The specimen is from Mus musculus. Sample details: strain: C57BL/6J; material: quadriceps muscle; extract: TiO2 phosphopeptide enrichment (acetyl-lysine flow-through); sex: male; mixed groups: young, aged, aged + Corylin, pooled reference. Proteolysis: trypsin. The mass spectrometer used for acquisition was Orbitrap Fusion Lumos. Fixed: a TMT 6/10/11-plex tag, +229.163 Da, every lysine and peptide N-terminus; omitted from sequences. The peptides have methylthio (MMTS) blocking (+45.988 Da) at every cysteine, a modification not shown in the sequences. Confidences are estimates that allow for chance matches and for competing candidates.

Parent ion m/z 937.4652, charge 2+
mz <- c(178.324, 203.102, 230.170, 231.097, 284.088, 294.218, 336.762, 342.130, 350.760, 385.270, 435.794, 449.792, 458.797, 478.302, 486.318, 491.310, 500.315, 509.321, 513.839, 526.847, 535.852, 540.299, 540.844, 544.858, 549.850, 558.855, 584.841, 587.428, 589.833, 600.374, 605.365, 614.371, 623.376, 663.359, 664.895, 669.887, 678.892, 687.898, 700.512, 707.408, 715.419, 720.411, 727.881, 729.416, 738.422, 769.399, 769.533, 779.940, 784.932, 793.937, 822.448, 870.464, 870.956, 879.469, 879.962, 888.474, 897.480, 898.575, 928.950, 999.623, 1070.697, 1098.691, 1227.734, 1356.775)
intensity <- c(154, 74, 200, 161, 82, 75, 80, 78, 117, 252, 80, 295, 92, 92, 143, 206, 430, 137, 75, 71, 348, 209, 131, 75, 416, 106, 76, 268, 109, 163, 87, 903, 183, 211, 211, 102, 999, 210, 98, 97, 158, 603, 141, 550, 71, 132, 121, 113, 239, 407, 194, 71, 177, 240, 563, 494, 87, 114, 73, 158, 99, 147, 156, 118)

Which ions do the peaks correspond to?
b1 +K 587.428
b2 +L 700.512
b7++ 663.359
b8++ +E 727.881
b3-H3PO4 769.533
b4-H3PO4 898.575
b5-H3PO4 999.623
b6-H3PO4 1098.691
b6-H3PO4++ 549.850
b6-H2O++ 589.833
b7-H3PO4 1227.734
b7-H3PO4++ 614.371
b8-H3PO4 1356.775
b8-H3PO4++ 678.892
b9-H3PO4++ 729.416
b9-H2O++ 769.399
b10-H3PO4++ 793.937
b11-H3PO4++ 822.448
prec-H3PO4++ 888.474
prec-NH3++ 928.950
ET-CO internal 203.102
ET internal 231.097
whole tag 230.170

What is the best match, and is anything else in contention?
KLS(+79.97)ETVEETEGN 95%